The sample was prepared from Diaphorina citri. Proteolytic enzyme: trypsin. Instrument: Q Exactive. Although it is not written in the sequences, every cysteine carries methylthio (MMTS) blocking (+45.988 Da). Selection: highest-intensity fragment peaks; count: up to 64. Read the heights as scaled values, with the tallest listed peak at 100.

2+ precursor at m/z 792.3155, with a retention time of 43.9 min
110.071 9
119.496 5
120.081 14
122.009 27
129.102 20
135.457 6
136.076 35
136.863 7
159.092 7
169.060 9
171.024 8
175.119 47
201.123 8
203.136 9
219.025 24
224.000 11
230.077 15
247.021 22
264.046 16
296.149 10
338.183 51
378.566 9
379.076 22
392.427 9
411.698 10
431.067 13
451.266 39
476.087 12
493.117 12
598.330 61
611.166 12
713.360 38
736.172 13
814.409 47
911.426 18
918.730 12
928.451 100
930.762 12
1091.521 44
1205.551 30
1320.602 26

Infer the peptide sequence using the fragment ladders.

The precursor, m/z 792.3155 with charge state 2+, has neutral mass 1582.616 Da.

y ions: C-terminus first, starting mass water plus a proton (19.018):
y1 175.119: +156.101 = R
y2 338.183: +163.064 = Y
y3 451.266: +113.083 = L/I
y4 598.330: +147.064 = F
y5 713.360: +115.030 = D
y6 814.409: +101.049 = T
y7 928.451: +114.042 = N
y8 1091.521: +163.070 = Y
y9 1205.551: +114.030 = N
Mass difference, last y ion to MH+: 378.07 = an unassigned stretch

Reading the b ions from the N-terminus, with a proton (1.007) as the start:
b2 264.046: +263.039 = possibly C(+45.99) + N
b3 379.076: +115.030 = D
b4 493.117: +114.041 = N

Result: <263.039>DNYNTDFLYR, incomplete where a mass is shown. I and L are not distinguished.

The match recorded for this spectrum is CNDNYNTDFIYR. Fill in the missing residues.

263.039: C[+45.9877]N, 263.040 by calculation
Calculated mass 1582.618 Da; observed 1582.616 Da.

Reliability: confident
Fragment matches: [(120.081, "immonium F"), (122.009, "a1"), (136.076, "immonium Y"), (175.119, "y1"), (230.077, "int. ND"), (247.021, "b2-NH3"), (264.046, "b2"), (338.183, "y2"), (379.076, "b3"), (451.266, "y3"), (476.087, "b4-NH3"), (493.117, "b4"), (598.330, "y4"), (713.360, "y5"), (814.409, "y6"), (911.426, "y7-NH3"), (928.451, "y7"), (1091.521, "y8"), (1205.551, "y9")]